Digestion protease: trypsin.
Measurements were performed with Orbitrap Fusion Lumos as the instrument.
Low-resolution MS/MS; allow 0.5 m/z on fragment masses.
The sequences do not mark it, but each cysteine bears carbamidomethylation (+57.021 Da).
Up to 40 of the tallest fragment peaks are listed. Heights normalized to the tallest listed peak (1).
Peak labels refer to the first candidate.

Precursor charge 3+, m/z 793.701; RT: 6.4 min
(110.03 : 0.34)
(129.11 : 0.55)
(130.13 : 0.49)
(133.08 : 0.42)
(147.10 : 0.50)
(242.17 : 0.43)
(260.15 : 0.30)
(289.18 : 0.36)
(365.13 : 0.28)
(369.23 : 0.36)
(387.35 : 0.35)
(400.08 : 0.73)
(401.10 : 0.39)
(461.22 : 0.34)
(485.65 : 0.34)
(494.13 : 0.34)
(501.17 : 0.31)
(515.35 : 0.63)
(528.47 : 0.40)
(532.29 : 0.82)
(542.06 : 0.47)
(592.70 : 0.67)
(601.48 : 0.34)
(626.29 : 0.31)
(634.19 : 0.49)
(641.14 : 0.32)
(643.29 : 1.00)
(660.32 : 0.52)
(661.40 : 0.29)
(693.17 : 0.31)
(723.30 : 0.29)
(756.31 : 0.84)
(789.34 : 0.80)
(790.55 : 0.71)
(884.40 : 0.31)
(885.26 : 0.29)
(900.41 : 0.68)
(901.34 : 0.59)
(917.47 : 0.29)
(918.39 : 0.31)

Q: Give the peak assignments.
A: 147.10 is y1+ +K; 260.15 is y2+ +L; 461.22 is y4+ +NS; 532.29 is y5+ +A; 660.32 is y6+ +Q; 789.34 is y7+ +E; 917.47 is y8+ +Q; 643.29 is b5+; 756.31 is b6+ +L; 884.40 is b7+ +Q; 601.48 is b10++ +SET; 129.11 is y1-H2O+; 242.17 is y2-H2O+; 723.30 is b12-NH3++ or b12-H2O++; 110.03 is H immonium; 661.40 is y6+ M+1

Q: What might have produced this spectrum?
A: KDFHDLQSETTCQEQANSLK
Estimated confidence: 99%